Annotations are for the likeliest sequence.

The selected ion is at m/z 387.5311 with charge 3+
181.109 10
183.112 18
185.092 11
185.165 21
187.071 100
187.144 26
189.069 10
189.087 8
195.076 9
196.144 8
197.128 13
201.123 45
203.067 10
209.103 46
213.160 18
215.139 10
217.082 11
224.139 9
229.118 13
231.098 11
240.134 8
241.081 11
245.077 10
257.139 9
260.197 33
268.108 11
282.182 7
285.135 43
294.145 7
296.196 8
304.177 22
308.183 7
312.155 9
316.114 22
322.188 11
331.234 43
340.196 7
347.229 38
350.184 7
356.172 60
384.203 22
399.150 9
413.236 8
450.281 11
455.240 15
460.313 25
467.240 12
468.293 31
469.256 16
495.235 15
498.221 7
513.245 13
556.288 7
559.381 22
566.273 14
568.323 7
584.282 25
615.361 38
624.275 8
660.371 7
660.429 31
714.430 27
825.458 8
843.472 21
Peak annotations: 260.197: y2 +LK, 331.234: y3 +A, 468.293: y4 +H, 615.361: y5 +F, 308.183: y5^2+, 714.430: y6 +V, 843.472: y7 +E, 189.069: b2 +MG, 450.281: y4-18, 825.458: y7-18, 413.236: y7-18^2+
Leading candidate: MGEEVFHALK, probability 99%
Modifications: none; Theoretical neutral mass: 1159.5696 Da; Precursor error: +1.6 ppm; Matched intensity: 20%; Protein: Enolase 1 (eno1, Q8KB35); Location: 180-189; Observed mass: 1159.571 Da; Residues whose order the peaks leave open: M1-G2, L9-K10

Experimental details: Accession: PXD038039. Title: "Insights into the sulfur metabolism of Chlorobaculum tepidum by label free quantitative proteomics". organism=Chlorobaculum tepidum TLS. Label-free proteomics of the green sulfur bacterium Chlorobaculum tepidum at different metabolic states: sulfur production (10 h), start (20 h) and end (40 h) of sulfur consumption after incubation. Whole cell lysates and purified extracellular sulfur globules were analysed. Experimental condition: material: whole cell lysate; time: 20 hours post incubation. Peptides were produced with trypsin as the protease. How were the ions fragmented? By HCD.